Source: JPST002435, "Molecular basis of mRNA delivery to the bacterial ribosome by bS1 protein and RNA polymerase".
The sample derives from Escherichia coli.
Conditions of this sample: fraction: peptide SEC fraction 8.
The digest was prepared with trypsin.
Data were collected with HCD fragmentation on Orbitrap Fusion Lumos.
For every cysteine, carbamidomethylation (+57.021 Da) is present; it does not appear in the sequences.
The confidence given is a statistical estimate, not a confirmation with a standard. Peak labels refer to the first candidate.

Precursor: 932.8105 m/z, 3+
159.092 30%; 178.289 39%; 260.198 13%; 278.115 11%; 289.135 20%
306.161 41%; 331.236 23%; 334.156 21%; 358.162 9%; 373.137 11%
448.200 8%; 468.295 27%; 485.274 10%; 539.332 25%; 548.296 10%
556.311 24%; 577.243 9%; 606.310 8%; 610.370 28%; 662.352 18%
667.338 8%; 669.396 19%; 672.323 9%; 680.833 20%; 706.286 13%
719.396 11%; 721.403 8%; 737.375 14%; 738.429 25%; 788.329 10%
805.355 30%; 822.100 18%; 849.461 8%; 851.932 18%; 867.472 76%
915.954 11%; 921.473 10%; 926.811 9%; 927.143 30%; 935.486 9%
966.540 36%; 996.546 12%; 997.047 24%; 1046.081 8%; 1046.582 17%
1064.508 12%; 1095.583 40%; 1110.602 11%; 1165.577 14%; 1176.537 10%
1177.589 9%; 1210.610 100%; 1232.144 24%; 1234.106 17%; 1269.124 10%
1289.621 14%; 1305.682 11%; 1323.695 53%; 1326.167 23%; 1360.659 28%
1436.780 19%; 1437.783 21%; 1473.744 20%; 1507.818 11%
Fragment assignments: {"260.198": "y2", "331.236": "y3", "468.295": "y4", "539.332": "y5", "610.370": "y6", "738.429": "y7", "867.472": "y8", "966.540": "y9", "1095.583": "y10", "548.296": "y10^2", "1210.610": "y11", "1323.695": "y12", "662.352": "y12^2", "1436.780": "y13", "1507.818": "y14", "996.546": "y18^2", "1046.081": "y19^2", "1110.602": "y20^2", "1232.144": "y22^2", "1305.682": "y23^2", "334.156": "b2", "448.200": "b3", "577.243": "b4", "706.286": "b5", "805.355": "b6", "1176.537": "b9", "1289.621": "b10", "1360.659": "b11", "680.833": "b11^2", "1473.744": "b12", "737.375": "b12^2", "915.954": "b15^2", "1269.124": "b22^2", "721.403": "y7-NH3", "849.461": "y8-H2O", "788.329": "b6-NH3", "672.323": "b11-NH3^2", "306.161": "a2", "926.811": "prec-H2O^3", "927.143": "prec-NH3^3", "358.162": "int. EEV", "373.137": "int. NEE", "485.274": "int. KENL", "159.092": "W immonium", "997.047": "y18^2+i", "1046.582": "y19^2+i", "1437.783": "y13+i"}
Possible peptides:
  WFNEEVKENLALLDEVEQAAHALK: strong, 90%
Mods: none; Precursor error: -1.2 ppm; Backbone bonds with an ion: 20 of 23; Species: Escherichia coli; Neutral mass: 2795.410 Da; Cleavage: one end was not made by the enzyme